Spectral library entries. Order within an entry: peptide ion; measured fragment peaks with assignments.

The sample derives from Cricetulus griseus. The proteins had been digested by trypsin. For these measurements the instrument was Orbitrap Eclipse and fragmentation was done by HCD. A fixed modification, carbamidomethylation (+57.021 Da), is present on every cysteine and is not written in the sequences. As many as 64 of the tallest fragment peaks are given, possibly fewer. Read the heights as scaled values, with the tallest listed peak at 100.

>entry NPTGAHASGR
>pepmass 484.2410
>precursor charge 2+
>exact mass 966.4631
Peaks
101.070:15
102.054:9
110.071:37 immonium H
115.086:22
120.080:34
129.102:75
130.086:18
131.081:14
136.075:100
143.117:9
147.112:34
159.075:12
166.049:10
169.133:20
173.128:10
175.119:31 y1
183.075:12
200.102:12
212.102:12 b2
230.149:9
235.142:12
240.134:9
248.113:10
248.160:33
249.096:20
266.123:10
300.646:13
314.642:13
328.159:10 y7^2+
351.163:12
363.169:11
369.683:13 y8-18^2+
377.150:9
378.687:11 y8^2+
390.204:12 y4
398.706:9
399.206:9
411.718:10
427.217:26 y9^2+
429.186:11
446.203:12
456.291:36
465.219:18
467.212:17
468.245:23
469.242:17
475.229:11 p-18^2+
475.728:23 p-17^2+
476.234:29
527.263:13 y5
539.287:22
540.212:10
600.287:10
608.292:10
626.312:74
628.280:40
647.327:13
655.324:29 y7
705.342:14
725.375:19
756.369:19 y8
822.430:34
823.422:16
985.473:9
Certainty: high